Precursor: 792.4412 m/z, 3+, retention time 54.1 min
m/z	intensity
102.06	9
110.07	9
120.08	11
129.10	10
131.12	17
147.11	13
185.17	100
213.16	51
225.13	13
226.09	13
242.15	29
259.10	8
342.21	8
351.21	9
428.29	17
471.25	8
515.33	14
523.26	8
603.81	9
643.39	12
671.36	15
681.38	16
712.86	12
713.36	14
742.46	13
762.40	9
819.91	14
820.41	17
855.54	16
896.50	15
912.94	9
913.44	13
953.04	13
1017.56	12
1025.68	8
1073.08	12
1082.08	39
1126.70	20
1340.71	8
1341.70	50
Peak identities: 102.06 -> imm E; 110.07 -> imm H; 129.10 -> y1-H2O; 147.11 -> y1; 185.17 -> a2; 213.16 -> b2; 259.10 -> internal EE; 342.21 -> b3; 428.29 -> y4; 471.25 -> b4; 515.33 -> y5; 643.39 -> y6; 742.46 -> y7; 855.54 -> y8; 896.50 -> y17 2+; 953.04 -> y18 2+; 1017.56 -> y19 2+; 1073.08 -> y20-H2O 2+; 1082.08 -> y20 2+; 1126.70 -> y11
Candidates:
#1 LVEELNADEHVTGILVQSPLAK, very strong, 99%
Modifications: none
Elemental formula: C105H175N27O35
Theoretical neutral mass: 2374.2744 Da
Precursor mass error: +11.5 ppm
Share of listed intensity explained: 58%
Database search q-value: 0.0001

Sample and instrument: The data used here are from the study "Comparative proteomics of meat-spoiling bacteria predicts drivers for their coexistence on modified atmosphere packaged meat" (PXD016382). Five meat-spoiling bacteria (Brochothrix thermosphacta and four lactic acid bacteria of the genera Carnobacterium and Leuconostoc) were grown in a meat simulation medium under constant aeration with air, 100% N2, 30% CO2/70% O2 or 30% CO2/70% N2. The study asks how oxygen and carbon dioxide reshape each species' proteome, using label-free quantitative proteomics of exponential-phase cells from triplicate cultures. Experimental condition: material: bacterial cells; medium: meat simulation medium; time: exponential growth phase. Protease: trypsin. These are HCD spectra acquired on Q Exactive HF-X.